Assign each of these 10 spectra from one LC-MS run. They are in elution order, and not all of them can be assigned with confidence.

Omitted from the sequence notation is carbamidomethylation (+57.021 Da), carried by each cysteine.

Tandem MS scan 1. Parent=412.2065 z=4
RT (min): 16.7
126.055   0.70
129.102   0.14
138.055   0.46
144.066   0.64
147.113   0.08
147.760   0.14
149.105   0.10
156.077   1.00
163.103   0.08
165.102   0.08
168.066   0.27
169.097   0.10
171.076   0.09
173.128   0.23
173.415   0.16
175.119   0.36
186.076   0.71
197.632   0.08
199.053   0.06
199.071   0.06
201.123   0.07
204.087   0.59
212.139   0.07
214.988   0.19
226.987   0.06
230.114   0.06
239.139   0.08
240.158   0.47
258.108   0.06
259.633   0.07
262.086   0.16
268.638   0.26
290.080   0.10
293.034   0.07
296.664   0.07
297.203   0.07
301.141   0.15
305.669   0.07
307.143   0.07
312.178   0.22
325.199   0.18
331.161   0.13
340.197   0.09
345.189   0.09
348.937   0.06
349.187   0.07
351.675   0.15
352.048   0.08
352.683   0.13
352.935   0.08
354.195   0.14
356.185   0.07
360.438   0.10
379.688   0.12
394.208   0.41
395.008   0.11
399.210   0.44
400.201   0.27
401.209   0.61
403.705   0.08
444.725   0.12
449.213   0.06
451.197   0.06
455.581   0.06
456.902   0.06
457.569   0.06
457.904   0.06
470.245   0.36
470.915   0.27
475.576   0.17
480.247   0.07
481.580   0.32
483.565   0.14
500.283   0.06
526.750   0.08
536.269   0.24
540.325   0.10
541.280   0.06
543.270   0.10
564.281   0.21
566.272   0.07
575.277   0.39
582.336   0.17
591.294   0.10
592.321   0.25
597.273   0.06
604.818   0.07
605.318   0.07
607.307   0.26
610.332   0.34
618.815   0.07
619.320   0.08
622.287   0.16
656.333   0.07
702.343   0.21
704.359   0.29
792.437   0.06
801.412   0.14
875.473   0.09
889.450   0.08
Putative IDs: no reliable match

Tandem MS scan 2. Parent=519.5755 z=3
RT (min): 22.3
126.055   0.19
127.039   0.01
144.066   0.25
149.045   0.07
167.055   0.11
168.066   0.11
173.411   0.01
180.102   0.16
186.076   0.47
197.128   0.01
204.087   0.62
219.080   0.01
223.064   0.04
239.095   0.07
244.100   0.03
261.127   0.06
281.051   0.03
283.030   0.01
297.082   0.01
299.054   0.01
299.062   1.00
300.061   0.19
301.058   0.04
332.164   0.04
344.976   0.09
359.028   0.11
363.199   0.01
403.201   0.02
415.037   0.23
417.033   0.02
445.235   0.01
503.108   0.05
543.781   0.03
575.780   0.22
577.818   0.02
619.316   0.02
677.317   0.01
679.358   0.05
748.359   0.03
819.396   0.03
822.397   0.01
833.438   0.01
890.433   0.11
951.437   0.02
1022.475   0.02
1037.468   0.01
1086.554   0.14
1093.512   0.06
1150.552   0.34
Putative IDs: unknown

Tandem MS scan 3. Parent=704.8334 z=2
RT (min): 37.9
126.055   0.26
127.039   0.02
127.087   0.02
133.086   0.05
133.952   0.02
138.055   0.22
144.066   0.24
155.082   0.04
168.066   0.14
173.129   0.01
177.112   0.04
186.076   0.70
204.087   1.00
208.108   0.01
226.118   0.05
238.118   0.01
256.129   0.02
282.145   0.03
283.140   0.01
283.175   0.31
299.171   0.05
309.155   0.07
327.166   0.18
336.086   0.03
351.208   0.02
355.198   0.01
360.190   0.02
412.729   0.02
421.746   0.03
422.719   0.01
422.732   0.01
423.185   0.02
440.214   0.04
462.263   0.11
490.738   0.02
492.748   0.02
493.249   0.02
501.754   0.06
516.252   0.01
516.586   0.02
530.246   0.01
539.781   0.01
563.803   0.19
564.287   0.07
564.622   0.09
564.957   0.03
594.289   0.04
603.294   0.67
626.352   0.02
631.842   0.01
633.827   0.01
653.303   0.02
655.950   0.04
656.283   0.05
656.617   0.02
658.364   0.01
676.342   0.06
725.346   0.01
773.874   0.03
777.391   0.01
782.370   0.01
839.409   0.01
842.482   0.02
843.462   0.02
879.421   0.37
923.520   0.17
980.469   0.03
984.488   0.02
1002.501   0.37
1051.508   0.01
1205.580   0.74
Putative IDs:
* GPAT[HexNAc]PGPS[HexNAc]YR, 35%
* something unlisted, 65%
Fragment assignments: y4 = 725.346, y5 = 782.370, y6 = 879.421, y6++ = 440.214, b2 = 155.082, b3 = 226.118, b4 = 530.246, b3-H2O = 208.108, a2 = 127.087

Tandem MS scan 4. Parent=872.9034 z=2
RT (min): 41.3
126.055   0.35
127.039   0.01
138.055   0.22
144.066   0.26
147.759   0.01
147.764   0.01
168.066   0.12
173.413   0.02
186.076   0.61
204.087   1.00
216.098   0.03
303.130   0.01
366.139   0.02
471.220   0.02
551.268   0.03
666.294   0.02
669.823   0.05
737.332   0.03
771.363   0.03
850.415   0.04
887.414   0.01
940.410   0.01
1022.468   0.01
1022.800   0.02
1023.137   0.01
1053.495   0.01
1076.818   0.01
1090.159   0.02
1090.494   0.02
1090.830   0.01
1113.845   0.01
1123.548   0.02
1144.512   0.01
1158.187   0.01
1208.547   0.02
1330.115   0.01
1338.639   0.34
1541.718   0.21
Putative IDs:
* SQS[HexNAc]S[HexNAc]VLADSETSK, 35%
* something unlisted, 65%
Fragment assignments: y5 = 551.268, y6 = 666.294, y7 = 737.332, y8 = 850.415, b2 = 216.098

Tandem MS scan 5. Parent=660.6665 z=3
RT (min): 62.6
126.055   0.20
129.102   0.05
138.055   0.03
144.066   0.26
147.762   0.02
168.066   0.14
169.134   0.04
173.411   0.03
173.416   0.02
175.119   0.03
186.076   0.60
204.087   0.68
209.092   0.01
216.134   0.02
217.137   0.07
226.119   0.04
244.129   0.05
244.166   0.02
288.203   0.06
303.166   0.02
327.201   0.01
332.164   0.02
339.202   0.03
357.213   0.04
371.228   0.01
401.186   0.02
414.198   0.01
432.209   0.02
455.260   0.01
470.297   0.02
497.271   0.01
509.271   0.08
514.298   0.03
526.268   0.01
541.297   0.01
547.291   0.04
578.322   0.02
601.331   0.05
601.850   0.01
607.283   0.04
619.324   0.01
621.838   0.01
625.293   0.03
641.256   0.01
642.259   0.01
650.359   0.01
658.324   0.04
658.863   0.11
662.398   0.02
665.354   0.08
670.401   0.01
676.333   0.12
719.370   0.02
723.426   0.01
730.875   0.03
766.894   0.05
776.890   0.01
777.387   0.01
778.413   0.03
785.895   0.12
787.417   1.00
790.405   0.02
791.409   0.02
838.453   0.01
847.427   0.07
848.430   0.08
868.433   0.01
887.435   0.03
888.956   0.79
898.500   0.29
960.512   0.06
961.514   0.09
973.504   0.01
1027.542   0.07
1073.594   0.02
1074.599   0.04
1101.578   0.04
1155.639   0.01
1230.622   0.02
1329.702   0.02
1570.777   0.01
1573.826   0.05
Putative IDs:
* IMS[HexNAc]S[HexNAc]KEPSISPEIR, 35%
* something unlisted, 65%
Fragment assignments: y1 = 175.119, y2 = 288.203, y4 = 514.298, y5 = 601.331, y8 = 898.500, y9 = 1027.542, y10 = 1155.639, y10++ = 578.322, y12++ = 868.433, y4-NH3 = 497.271, a2 = 217.137

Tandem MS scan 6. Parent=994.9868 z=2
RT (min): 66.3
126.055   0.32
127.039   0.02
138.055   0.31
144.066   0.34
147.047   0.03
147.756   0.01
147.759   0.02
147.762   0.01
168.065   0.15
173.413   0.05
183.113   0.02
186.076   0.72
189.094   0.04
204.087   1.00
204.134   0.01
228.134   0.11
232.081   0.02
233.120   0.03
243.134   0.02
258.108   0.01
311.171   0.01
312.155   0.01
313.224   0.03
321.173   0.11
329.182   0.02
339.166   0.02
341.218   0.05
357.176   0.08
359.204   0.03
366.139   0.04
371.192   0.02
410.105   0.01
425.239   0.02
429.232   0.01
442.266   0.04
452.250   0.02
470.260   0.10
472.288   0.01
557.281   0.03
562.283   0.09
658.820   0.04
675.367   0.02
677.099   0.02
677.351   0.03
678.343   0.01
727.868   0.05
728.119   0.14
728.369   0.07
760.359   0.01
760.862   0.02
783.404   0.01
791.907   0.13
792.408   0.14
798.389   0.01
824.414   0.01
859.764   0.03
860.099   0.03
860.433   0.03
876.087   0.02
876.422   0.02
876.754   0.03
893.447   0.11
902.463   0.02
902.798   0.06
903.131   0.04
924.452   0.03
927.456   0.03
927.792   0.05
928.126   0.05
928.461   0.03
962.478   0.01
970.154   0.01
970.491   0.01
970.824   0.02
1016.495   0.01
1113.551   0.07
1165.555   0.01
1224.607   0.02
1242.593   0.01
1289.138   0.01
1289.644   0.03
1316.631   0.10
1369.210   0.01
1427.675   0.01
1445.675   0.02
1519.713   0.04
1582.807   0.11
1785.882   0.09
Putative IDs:
* GAVIEPEQGT[HexNAc]ELPS[HexNAc]R, 40%
* something unlisted, 60%
Fragment assignments: y3 = 562.283, y4 = 675.367, y7 = 1165.555, y10 = 1519.713, y10++ = 760.359, b3 = 228.134, b4 = 341.218, b5 = 470.260, b8 = 824.414, b5-H2O = 452.250, b7-H2O = 678.343, a4 = 313.224, a5 = 442.266, y10++ isotope = 760.862

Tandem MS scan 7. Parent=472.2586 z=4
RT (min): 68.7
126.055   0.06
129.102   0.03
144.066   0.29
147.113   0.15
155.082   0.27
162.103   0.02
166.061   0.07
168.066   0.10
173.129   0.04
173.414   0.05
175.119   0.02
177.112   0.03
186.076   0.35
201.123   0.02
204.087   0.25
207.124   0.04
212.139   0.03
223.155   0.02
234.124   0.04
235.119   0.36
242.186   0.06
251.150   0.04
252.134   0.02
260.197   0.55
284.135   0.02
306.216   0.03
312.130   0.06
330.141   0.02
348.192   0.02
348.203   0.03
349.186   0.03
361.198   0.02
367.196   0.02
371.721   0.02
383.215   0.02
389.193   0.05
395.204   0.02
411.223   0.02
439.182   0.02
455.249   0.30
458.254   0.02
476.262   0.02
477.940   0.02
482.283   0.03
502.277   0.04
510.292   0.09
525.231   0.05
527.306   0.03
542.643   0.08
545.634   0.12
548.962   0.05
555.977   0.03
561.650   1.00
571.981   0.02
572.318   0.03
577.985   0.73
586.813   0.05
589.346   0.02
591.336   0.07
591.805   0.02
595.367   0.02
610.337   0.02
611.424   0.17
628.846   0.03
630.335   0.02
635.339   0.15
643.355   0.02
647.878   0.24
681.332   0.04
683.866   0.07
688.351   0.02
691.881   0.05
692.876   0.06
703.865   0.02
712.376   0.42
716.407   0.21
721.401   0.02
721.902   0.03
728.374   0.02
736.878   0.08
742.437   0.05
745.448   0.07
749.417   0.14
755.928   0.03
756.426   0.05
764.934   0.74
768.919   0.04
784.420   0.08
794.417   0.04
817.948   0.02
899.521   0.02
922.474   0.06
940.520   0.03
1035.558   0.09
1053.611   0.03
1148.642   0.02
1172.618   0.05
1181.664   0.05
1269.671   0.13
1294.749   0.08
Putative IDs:
* GPPHLQIRPPS[HexNAc]QDLK, 55%
* something unlisted, 45%
Fragment assignments: y1 = 147.113, y2 = 260.197, y9++ = 628.846, y10++ = 692.876, y11++ = 749.417, y12++ = 817.948, y12+++ = 545.634, y13+++ = 577.985, y14+++ = 610.337, b2 = 155.082, b3 = 252.134, b4 = 389.193, b5 = 502.277, b6 = 630.335, b8 = 899.521, y1-H2O = 129.102, y2-H2O = 242.186, b3-H2O = 234.124, b11-NH3++ = 683.866, a4 = 361.198, PHL internal = 348.203, PHLQ internal = 476.262, PHLQI internal = 589.346, PHLQIR internal = 745.448

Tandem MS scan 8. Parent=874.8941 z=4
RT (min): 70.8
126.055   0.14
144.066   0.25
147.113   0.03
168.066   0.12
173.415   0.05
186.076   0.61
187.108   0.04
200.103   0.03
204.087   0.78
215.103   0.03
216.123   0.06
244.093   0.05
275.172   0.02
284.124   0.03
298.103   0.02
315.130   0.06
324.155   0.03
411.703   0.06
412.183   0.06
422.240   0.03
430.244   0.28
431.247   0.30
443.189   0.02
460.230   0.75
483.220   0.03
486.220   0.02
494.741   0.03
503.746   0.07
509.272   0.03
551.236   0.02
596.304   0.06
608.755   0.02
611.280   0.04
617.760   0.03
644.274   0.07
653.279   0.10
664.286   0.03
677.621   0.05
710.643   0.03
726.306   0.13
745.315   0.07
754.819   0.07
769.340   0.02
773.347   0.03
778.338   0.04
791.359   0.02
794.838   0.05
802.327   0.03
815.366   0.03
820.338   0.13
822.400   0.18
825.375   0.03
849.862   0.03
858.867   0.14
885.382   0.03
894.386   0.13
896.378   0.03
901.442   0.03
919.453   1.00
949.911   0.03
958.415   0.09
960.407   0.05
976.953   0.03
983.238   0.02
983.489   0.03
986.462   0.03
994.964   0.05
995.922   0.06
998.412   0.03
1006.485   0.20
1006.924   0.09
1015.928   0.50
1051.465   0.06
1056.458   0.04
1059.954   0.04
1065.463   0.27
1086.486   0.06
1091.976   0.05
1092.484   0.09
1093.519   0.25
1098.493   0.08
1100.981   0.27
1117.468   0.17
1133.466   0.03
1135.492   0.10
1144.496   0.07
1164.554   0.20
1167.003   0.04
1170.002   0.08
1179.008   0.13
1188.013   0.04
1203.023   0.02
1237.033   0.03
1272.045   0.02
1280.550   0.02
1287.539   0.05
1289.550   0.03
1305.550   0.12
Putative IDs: not identified

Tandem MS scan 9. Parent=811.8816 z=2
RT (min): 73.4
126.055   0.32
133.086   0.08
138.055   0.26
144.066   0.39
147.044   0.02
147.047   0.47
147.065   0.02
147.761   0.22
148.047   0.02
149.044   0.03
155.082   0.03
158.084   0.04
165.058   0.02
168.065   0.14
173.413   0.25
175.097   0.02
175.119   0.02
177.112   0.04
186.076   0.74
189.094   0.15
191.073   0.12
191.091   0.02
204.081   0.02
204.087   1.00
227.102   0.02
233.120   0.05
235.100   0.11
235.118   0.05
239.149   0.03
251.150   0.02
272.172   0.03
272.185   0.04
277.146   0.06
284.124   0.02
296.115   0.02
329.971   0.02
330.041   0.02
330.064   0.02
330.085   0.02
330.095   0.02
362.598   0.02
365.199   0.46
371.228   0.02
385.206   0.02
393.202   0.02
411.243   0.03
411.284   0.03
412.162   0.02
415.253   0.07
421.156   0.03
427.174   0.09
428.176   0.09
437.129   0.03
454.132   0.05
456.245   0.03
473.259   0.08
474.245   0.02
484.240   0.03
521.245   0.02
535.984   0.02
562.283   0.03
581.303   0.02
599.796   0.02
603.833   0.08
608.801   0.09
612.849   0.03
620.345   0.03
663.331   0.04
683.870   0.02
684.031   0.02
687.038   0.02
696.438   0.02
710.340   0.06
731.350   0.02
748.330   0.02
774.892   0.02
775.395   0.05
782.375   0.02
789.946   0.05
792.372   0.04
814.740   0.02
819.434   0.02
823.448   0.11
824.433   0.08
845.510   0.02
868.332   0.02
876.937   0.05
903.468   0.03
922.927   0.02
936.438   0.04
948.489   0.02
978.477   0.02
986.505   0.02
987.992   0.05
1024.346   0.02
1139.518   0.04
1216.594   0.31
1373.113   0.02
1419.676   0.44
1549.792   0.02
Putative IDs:
* GPESLS[HexNAc]WTS[HexNAc]PR, 30%
* something unlisted, 70%
Fragment assignments: y1 = 175.119, y2 = 272.172, y3 = 562.283, y4 = 663.331, y6 = 1139.518, b2 = 155.082, b3 = 284.124, b5 = 484.240, a5 = 456.245

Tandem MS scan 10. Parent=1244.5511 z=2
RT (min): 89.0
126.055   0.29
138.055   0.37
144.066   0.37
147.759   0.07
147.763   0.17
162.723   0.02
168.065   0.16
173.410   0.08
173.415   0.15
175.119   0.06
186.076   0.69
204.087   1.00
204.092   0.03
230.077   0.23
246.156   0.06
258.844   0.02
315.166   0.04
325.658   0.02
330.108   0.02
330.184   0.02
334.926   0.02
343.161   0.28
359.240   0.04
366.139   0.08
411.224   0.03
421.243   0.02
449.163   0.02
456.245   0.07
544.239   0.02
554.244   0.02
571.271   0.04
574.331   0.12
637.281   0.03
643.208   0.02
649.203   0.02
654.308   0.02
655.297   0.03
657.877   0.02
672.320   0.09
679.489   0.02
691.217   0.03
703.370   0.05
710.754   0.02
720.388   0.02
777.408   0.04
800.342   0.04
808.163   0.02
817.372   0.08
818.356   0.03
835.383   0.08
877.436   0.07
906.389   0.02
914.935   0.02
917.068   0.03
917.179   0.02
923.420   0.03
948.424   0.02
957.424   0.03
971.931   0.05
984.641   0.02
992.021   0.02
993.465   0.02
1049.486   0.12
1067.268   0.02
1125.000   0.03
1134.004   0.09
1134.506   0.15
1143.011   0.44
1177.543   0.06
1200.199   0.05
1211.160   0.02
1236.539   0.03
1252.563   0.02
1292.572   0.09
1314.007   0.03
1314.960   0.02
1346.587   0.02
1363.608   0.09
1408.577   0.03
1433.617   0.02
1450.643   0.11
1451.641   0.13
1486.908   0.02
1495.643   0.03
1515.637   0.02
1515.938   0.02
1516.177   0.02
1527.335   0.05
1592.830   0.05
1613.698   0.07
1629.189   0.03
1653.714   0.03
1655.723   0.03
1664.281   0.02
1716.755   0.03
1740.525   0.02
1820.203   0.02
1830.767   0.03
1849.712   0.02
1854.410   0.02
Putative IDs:
* DNLLDTYS[HexNAc]ADQGDSSEGGTLAR, 90%
Precursor error: -0.3 ppm | Protein: Sulfhydryl oxidase 2 (QSOX2, Q6ZRP7) | Stretches of unproven order: D1-N2, G12-D13, G17-T19
Fragment assignments: y1 = 175.119, y2 = 246.156, y3 = 359.240, y6 = 574.331, y7 = 703.370, y9 = 877.436, y11 = 1049.486, y12 = 1177.543, y13 = 1292.572, y14 = 1363.608, y15 = 1653.714, b2 = 230.077, b3 = 343.161, b4 = 456.245, b5 = 571.271, b6 = 672.320, b7 = 835.383, y14-NH3 = 1346.587, b5-NH3 = 554.244, b6-H2O = 654.308, b6-NH3 = 655.297, b7-H2O = 817.372, b7-NH3 = 818.356, a3 = 315.166

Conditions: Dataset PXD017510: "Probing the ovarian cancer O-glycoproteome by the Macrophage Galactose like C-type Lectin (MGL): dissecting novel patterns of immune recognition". The sample analysed here came from Homo sapiens. Recorded for this sample: strain: OVCAR-3; material: total cell lysate; genotype: COSMC knockout (SimpleCell); medium: RPMI 1640 with 10% fetal calf serum; health: ovarian cancer; extract: VVA lectin weak affinity chromatography Tn-glycopeptide enrichment. Proteolytic enzyme: trypsin. Acquisition details: instrument Orbitrap Fusion, fragmentation HCD.